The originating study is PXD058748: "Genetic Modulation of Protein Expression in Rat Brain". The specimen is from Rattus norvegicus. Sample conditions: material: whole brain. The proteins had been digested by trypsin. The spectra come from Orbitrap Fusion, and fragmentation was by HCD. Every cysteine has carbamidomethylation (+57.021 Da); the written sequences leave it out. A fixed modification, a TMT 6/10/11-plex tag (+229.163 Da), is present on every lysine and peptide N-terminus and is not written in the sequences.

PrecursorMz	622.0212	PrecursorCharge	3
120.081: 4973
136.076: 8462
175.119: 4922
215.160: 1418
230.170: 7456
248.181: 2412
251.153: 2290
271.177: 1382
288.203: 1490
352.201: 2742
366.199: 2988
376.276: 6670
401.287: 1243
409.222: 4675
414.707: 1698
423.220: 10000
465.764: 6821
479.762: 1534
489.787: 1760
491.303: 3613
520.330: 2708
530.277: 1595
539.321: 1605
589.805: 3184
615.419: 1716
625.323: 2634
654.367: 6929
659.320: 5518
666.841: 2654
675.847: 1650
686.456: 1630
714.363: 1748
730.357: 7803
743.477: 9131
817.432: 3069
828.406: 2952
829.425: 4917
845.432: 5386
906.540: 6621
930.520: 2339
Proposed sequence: RDTENIYGATLLLR (prob. 99%)
Modified residues: only the fixed ones | Theoretical neutral mass: 1863.0417 Da | Precursor mass error: +0.0 ppm | Matched intensity: 54% | Cleavages seen: 11 of 13 | Precursor neutral mass: 1863.042 Da | Order not shown by the fragments: R1-D2, T3-E4
Peak labels: b5(2+) = 423.220 | y7 = 743.477 | Y immonium = 136.076 | intact tag = 230.170 | y8 = 906.540 | b5 = 845.432 | y1 = 175.119 | b8(2+) = 589.805 | b4(2+) = 366.199 | b5-17 = 828.406 | b10-18(2+) = 666.841 | b9(2+) = 625.323 | b2(2+) = 251.153 | b4-17 = 714.363 | y5 = 615.419 | b5-17(2+) = 414.707 | b10(2+) = 675.847 | y6 = 686.456 | b6(2+) = 479.762 | y2 = 288.203 | y2-17 = 271.177 | y3 = 401.287
Apparently also in the isolation window: DGQEAVFAYYDK [z=3] - y1 = 376.276 | y2 = 491.303 | b3 = 530.277 | y3 = 654.367 | b4 = 659.320 | b5 = 730.357 | y4 = 817.432 | b6 = 829.425